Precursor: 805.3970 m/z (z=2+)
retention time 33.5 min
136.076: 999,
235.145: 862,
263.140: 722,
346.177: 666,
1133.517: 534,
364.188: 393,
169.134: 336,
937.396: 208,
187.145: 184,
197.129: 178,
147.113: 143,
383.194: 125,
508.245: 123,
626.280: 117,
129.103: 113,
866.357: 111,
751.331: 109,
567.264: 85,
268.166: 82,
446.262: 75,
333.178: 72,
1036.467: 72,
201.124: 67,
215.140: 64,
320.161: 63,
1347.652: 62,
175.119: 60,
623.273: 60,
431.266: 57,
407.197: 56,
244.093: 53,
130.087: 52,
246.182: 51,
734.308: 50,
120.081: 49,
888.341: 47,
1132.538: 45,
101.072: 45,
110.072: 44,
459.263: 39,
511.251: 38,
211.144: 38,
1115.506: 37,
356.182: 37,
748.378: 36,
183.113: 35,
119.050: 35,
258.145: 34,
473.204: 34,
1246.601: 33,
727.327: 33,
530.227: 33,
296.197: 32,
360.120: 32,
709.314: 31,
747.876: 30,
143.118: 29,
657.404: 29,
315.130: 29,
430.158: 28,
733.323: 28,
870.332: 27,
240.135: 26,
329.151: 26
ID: not identified
Observed mass: 1608.779 Da

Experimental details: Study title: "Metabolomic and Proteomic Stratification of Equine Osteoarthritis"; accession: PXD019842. Sample source (organism): Equus caballus. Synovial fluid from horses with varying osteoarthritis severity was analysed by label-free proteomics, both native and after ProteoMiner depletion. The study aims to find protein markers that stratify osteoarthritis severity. Sample details: material: synovial fluid; extract: native (no depletion). Proteolytic enzyme: trypsin. The spectra were recorded on Q Exactive.